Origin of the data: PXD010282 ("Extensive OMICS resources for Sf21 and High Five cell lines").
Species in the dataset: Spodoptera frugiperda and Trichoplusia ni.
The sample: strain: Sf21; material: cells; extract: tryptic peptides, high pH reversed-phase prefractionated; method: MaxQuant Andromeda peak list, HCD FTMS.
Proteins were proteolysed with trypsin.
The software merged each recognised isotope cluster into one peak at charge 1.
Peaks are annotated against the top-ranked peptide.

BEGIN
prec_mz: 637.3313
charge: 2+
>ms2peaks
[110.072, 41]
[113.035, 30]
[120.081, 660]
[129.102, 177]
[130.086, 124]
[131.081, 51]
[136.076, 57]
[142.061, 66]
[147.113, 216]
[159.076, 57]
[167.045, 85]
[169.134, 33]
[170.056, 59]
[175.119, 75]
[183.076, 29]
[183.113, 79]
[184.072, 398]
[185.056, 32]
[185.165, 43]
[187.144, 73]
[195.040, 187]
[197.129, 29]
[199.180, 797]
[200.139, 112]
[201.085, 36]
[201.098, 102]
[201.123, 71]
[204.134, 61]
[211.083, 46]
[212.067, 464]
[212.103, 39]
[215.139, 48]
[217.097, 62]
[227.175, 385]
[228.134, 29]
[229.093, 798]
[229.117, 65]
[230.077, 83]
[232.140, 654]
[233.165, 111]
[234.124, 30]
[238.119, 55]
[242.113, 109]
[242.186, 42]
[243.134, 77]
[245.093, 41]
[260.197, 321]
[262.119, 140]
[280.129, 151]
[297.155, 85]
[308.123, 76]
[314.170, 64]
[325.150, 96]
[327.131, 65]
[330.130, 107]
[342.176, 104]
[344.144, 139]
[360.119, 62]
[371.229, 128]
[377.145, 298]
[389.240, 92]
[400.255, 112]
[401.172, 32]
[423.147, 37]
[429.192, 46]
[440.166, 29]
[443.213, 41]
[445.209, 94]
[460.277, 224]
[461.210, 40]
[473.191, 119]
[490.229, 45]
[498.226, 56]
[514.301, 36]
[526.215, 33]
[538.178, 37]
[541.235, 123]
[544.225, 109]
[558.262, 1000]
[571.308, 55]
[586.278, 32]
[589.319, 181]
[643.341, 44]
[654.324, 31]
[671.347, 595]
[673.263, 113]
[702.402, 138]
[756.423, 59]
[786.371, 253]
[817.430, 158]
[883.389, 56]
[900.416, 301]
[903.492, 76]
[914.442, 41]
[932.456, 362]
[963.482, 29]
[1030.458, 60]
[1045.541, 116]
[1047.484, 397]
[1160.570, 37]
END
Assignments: 175.119 = y1 +R, 232.140 = y2 +G, 461.210 = y4 +ND, 558.262 = y5 +P, 671.347 = y6 +L, 786.371 = y7 +D, 900.416 = y8 +N, 1047.484 = y9 +F, 1160.570 = y10 +L, 227.175 = b2 +LL, 541.235 = y5-NH3, 654.324 = y6-NH3, 883.389 = y8-NH3, 1030.458 = y9-NH3, 199.180 = a2, 327.131 = internal PND, 377.145 = internal FND, 490.229 = internal LFND, 120.081 = imm(F)
Potential peptides:
  LLFNDLPNDGR (prob. 0.99)
Formula: C56H88N16O18
Theoretical neutral mass: 1272.6463 Da
Precursor error: +1.4 ppm
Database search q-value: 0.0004
From protein: SFRICE_004778 (SFRICE_004778, A0A2H1VC11)
Taxon: Spodoptera frugiperda